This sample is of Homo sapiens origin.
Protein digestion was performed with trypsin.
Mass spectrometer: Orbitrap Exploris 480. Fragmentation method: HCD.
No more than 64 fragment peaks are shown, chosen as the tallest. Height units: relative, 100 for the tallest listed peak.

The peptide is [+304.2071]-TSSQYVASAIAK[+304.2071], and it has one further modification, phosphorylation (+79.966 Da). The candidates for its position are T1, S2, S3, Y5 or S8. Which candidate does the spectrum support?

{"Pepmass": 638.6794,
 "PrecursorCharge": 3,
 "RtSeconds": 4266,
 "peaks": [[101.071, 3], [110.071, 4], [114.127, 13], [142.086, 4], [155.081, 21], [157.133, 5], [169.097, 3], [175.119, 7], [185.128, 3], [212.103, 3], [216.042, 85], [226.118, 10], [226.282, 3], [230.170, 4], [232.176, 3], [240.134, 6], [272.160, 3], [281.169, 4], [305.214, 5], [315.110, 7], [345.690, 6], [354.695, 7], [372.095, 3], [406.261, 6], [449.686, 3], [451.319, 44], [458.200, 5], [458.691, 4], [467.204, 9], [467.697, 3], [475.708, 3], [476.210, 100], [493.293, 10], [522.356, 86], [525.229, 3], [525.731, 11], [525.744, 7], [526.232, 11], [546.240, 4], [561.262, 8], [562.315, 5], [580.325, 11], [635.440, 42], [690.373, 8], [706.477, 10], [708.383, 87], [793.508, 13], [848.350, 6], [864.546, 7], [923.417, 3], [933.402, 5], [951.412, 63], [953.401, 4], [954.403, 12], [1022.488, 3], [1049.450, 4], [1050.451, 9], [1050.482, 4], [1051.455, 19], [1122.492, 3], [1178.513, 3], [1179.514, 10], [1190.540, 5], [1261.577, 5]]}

[+304.2071]-TSSQY[+79.9663]VASAIAK[+304.2071], with Y5 as the site. Take b3 at 580.325 and b4 at 708.383: this evidence fits Y5 and not S3. A fit to b2 at 493.293, b3 at 580.325 and b4 at 708.383 is obtained with Y5 and not with S2. When tested against y5 at 793.508, y6 at 864.546 and b5 at 951.412, the placement at Y5 holds and the placement at S8 does not.

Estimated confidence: very strong
Matched peaks: 451.319: y1; 522.356: y2; 635.440: y3; 706.477: y4; 793.508: y5; 864.546: y6; 406.261: b1; 493.293: b2; 580.325: b3; 708.383: b4; 951.412: b5; 1050.482: b6; 562.315: b3-H2O; 690.373: b4-H2O; 933.402: b5-H2O; 1190.540: b8-H2O; 1261.577: b9-H2O; 923.417: a5; 1022.488: a6; 157.133: internal-AI-CO; 185.128: internal-AI; 272.160: internal-SAI; 372.095: internal-QY[+79.9663]; 101.071: Imm-Q; 216.042: Imm-Y(ph); 305.214: intact tag